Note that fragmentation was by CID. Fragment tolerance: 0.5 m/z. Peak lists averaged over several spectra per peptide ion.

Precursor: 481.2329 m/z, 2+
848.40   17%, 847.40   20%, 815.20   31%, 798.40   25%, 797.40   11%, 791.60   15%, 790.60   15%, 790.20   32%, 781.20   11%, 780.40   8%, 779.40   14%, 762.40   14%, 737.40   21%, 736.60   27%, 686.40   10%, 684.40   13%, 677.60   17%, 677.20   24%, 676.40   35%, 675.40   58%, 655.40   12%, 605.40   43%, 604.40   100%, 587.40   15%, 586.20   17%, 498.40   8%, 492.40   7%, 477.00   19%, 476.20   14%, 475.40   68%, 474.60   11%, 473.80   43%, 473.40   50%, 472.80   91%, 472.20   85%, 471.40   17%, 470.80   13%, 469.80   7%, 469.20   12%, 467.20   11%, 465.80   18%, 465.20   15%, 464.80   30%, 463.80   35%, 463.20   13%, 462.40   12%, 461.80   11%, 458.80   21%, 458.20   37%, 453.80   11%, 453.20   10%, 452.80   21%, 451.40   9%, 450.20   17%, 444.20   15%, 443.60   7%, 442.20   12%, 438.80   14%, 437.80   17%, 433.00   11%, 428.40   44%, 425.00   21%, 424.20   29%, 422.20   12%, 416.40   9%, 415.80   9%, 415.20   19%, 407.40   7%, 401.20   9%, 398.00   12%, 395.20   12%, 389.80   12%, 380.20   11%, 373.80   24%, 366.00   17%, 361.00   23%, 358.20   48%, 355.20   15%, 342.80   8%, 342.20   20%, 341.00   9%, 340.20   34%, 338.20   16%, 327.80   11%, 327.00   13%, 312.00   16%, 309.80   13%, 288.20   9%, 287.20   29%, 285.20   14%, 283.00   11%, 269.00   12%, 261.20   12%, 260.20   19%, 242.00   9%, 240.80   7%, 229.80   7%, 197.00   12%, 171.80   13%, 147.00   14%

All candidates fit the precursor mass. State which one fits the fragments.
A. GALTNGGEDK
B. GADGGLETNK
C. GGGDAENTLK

C fits best. Ion types: b and y; matched: 7 for A, 7 for B and 15 for C.

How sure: 99%
Explained peaks: 604.40: y5, 472.20: precursor-H2O(2+), 475.40: y4, 675.40: y6, 358.20: b5, 605.40: y5 iso1, 340.20: b5-H2O, 790.20: y7, 815.20: b9, 287.20: b4, 798.40: b9-NH3, 847.40: y8, 260.20: y2, 476.20: y4 iso1, 147.00: y1, 684.40: b8-H2O, 469.20: b6-H2O, 797.40: b9-H2O